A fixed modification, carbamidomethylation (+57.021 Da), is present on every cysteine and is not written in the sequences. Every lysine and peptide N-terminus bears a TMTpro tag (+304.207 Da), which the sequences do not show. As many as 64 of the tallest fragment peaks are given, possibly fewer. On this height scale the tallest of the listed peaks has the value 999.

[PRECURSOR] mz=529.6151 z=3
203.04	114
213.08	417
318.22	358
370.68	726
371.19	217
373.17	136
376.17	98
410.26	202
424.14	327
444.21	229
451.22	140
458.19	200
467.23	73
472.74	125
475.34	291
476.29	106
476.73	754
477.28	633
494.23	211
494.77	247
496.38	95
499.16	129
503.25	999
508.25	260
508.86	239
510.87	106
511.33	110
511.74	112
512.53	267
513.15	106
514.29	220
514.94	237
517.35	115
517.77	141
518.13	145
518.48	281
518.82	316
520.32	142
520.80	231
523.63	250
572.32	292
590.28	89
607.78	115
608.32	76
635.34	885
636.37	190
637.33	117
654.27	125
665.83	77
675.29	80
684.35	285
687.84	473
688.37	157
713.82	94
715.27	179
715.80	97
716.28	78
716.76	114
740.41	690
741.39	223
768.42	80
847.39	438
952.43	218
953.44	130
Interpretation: AVCPDPAQAPTR - 99%
Modifications: only the fixed ones; Formula: C61[13C]7H112N18[15N]2O21S; Theoretical neutral mass: 1585.8207 Da; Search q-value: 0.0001; Protein's organism: Streptomyces formicae; Neutral mass: 1585.823 Da; Stretches of unproven order: P4-D5, P10-R12
Marked peaks: 318.22 = b3^2 | 370.68 = y7^2 | 373.17 = y3 | 376.17 = b1 | 444.21 = y4 | 472.74 = b6^2 | 475.34 = b2 | 476.29 = b2+i | 476.73 = y9^2 | 508.25 = b7^2 | 523.63 = precursor-H2O^3 | 572.32 = y5 | 607.78 = b9^2 | 635.34 = b3 | 636.37 = b3+i | 740.41 = y7 | 741.39 = y7+i | 847.39 = b5 | 952.43 = y9 | 953.44 = y9+i

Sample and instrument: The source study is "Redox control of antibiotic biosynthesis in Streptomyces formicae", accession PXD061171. Source organism: Streptomyces formicae. Experimental condition: material: whole-cell biomass; medium: SFM agar; time: 5 days growth. Enzyme used for proteolysis: trypsin. Recorded with CID fragmentation (instrument: Orbitrap Eclipse). Fragment masses are of low resolution, good to about 0.5 m/z.